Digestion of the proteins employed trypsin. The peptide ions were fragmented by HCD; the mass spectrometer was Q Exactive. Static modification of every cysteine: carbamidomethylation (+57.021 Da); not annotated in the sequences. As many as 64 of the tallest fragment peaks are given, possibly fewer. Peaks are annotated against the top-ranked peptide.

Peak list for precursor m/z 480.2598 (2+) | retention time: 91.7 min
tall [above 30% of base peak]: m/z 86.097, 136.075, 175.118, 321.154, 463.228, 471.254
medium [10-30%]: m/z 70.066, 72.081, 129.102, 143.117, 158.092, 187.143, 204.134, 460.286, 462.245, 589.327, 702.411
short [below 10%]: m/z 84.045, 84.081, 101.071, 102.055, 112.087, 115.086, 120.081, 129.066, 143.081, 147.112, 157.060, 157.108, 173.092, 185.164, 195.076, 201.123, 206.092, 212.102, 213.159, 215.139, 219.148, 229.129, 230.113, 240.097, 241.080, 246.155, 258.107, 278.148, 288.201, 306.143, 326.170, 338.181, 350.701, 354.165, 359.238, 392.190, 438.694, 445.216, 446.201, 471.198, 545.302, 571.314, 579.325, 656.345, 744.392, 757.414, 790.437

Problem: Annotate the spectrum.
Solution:
imm E-H2O 84.045
imm L/I 86.097
a(1) 101.071
imm E 102.055
imm R-NH3 112.087
y(1)-H2O 157.108
y(1)-NH3 158.092
y(1) 175.118
internal TL-CO 187.143
internal TL 215.139
y(2)-NH3 229.129
a(2) 230.113
b(2)-H2O 240.097
b(2)-NH3 241.080
y(2) 246.155
b(2) 258.107
b(3)-NH3 354.165
y(3) 359.238
y(4) 460.286
precursor-H2O++ 471.254
y(5)-H2O 571.314
y(5) 589.327
y(6) 702.411

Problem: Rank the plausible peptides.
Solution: QEIETLAR (very high)

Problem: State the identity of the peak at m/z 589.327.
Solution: The ion y(5) accounts for m/z 589.327: the last 5 residues (ETLAR), charge 1+.